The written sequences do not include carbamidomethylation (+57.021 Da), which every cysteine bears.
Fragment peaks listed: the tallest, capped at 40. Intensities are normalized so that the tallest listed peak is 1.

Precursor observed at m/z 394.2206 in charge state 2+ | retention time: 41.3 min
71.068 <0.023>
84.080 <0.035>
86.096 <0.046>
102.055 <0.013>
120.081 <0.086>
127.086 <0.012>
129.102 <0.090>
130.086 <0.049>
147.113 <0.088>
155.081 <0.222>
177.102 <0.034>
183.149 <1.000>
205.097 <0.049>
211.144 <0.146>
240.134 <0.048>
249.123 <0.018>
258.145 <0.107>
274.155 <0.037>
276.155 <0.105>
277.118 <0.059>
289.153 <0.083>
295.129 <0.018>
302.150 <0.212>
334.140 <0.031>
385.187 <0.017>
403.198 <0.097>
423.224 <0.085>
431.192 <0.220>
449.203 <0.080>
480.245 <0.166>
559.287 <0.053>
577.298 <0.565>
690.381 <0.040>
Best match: PLPGFEK
Chance of being right: 99%
Modified residues: none
Chemical formula: C38H58N8O10
Precursor mass error: -1.2 ppm
Share of listed intensity explained: 92%
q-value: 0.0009
Neutral mass: 786.427 Da
Annotation:
m/z 84.080: Imm-K-NH3
m/z 86.096: Imm-L/I
m/z 102.055: Imm-E
m/z 120.081: Imm-F
m/z 127.086: int PG-CO
m/z 129.102: y1-H2O
m/z 130.086: y1-NH3
m/z 147.113: y1
m/z 155.081: int PG
m/z 177.102: int GF-CO
m/z 183.149: a2
m/z 205.097: int GF
m/z 211.144: b2
m/z 249.123: int FE-CO
m/z 258.145: y2-H2O
m/z 276.155: y2
m/z 277.118: int FE
m/z 289.153: y5++
m/z 302.150: int PGF
m/z 334.140: int GFE
m/z 423.224: y3
m/z 431.192: int PGFE
m/z 480.245: y4
m/z 559.287: y5-H2O
m/z 577.298: y5
m/z 690.381: y6

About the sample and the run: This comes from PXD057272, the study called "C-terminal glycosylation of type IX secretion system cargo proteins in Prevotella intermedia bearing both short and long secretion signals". The biological source of the sample is Prevotella intermedia ATCC 25611 = DSM 20706. Experimental condition: strain: ATCC 25611; medium: brain-heart infusion and tryptic soy broth with hemin, vitamin K and cysteine; time: 24 h growth. The sample was digested using trypsin. Source instrument: Orbitrap Fusion Lumos.